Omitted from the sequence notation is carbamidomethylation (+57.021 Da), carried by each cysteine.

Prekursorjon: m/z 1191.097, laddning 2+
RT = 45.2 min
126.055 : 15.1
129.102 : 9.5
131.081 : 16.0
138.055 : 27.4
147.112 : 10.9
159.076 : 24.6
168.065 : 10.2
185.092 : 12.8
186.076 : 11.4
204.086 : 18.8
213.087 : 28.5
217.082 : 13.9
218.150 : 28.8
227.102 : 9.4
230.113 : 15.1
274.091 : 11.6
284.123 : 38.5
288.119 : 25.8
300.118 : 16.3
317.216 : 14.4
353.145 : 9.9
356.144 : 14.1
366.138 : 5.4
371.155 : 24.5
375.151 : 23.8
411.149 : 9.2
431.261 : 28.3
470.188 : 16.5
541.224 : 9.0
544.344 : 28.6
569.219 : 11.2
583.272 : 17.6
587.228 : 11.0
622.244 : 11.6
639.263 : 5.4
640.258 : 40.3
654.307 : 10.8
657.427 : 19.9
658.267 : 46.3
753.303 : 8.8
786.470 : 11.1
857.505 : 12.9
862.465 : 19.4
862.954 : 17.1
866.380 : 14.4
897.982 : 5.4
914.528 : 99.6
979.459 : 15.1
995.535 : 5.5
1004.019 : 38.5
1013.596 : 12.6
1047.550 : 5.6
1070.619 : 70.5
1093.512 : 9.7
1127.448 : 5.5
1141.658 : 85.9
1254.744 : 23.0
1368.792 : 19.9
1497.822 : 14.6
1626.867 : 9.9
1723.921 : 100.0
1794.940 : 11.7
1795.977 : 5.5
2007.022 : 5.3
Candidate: SAESPDAPEENIAGVGAEILNVAK
Chance of being right: 0.99
Other contenders: n/a
Mods: none
Molecular formula: C101H165N27O39
Monoisotopic mass: 2380.1758 Da
Organism: Homo sapiens
Observed mass: 2380.179 Da
Matched peaks:
126.055 : 15.1 [unassigned]
129.102 : 9.5 [y1-H2O]
131.081 : 16.0 [a2]
138.055 : 27.4 [unassigned]
147.112 : 10.9 [y1]
159.076 : 24.6 [b2]
168.065 : 10.2 [unassigned]
185.092 : 12.8 [internal SP]
186.076 : 11.4 [unassigned]
204.086 : 18.8 [unassigned]
213.087 : 28.5 [internal PD]
217.082 : 13.9 [internal ES]
218.150 : 28.8 [y2]
227.102 : 9.4 [internal PE]
230.113 : 15.1 [unassigned]
274.091 : 11.6 [unassigned]
284.123 : 38.5 [internal PDA]
288.119 : 25.8 [b3]
300.118 : 16.3 [internal SPD]
317.216 : 14.4 [y3]
353.145 : 9.9 [unassigned]
356.144 : 14.1 [internal PEE]
366.138 : 5.4 [unassigned]
371.155 : 24.5 [internal SPDA]
375.151 : 23.8 [b4]
411.149 : 9.2 [unassigned]
431.261 : 28.3 [y4]
470.188 : 16.5 [internal PEEN]
541.224 : 9.0 [unassigned]
544.344 : 28.6 [y5]
569.219 : 11.2 [b6-H2O]
583.272 : 17.6 [internal PEENI]
587.228 : 11.0 [b6]
622.244 : 11.6 [unassigned]
639.263 : 5.4 [internal PDAPEE]
640.258 : 40.3 [b7-H2O]
654.307 : 10.8 [internal PEENIA]
657.427 : 19.9 [y6]
658.267 : 46.3 [b7]
753.303 : 8.8 [unassigned]
786.470 : 11.1 [y7]
857.505 : 12.9 [y8]
862.465 : 19.4 [y17^2]
862.954 : 17.1 [unassigned]
866.380 : 14.4 [unassigned]
897.982 : 5.4 [y18^2]
914.528 : 99.6 [y9]
979.459 : 15.1 [unassigned]
995.535 : 5.5 [unassigned]
1004.019 : 38.5 [y20^2]
1013.596 : 12.6 [y10]
1047.550 : 5.6 [unassigned]
1070.619 : 70.5 [y11]
1093.512 : 9.7 [unassigned]
1127.448 : 5.5 [b11]
1141.658 : 85.9 [y12]
1254.744 : 23.0 [y13]
1368.792 : 19.9 [y14]
1497.822 : 14.6 [y15]
1626.867 : 9.9 [y16]
1723.921 : 100.0 [y17]
1794.940 : 11.7 [unassigned]
1795.977 : 5.5 [unassigned]
2007.022 : 5.3 [y20]

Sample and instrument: The specimen is from Homo sapiens. Conditions of this sample: material: urine; clinical group: healthy; extract: protein fraction (ultrafiltration retentate, digested); fraction: fraction 3-5; method: LC-MS/MS, Q Exactive. The technique used to fragment the peptides was HCD.